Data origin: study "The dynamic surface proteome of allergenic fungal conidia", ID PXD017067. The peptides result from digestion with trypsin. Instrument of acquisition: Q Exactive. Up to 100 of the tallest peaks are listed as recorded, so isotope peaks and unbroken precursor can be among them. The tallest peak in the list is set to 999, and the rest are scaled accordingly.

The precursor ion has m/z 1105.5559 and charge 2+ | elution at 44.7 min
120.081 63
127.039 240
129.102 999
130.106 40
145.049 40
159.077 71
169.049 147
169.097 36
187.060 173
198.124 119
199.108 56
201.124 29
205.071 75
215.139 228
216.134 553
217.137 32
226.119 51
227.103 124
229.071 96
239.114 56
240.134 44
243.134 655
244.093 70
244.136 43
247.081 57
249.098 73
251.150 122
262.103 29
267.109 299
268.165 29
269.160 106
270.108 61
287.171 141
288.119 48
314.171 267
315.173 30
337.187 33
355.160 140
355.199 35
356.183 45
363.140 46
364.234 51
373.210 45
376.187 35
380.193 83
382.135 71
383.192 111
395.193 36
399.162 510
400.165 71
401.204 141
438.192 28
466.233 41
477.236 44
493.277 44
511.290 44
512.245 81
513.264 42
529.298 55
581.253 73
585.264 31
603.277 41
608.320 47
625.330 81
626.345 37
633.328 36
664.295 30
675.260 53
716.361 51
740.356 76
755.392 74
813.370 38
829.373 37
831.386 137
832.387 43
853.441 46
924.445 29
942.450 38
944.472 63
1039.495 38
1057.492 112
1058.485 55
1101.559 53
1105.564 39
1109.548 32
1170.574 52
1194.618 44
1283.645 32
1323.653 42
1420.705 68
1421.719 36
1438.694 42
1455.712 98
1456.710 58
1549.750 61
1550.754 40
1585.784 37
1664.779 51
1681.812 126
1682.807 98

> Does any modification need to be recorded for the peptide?
No modification to report.

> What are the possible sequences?
LEASKPEPAADTFLDLLHEN, 0.99

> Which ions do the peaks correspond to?
120.081: imm(F)
215.139: a2
240.134: internal PAA
243.134: b2
244.093: y2-H2O
244.136: b2 isotope
262.103: y2
269.160: internal ASK-H2O
270.108: internal EAS-H2O
287.171: internal ASK
288.119: internal EAS
314.171: b3
315.173: b3 isotope
337.187: internal KPE-H2O
355.160: internal PAAD
355.199: internal KPE
364.234: internal LLH
373.210: a4
376.187: internal FLD
380.193: internal LHE
382.135: y3-NH3
383.192: b4-H2O
395.193: internal PEPA
399.162: y3
400.165: y3 isotope
401.204: b4
466.233: internal PEPAA
477.236: internal DTFL
493.277: internal LLHE
511.290: b5-H2O
512.245: y4
529.298: b5
581.253: internal PEPAAD
603.277: internal PAADTF
625.330: y5
626.345: b6
740.356: y6
755.392: b7
853.441: y7
1101.559: y9
1109.548: b11
1438.694: y13-NH3
1455.712: y13
1456.710: y13 isotope
1585.784: b15
1664.779: y15-NH3
1681.812: y15
1682.807: y15 isotope

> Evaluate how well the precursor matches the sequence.
Theoretical m/z = 1105.5524, thus error = +3.2 ppm.

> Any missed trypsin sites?
Zero.

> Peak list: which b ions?
b2, b3, b4, b5, b6, b7, b11 and b15.

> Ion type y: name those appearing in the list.
y2, y3, y4, y5, y6, y7, y9, y13 and y15.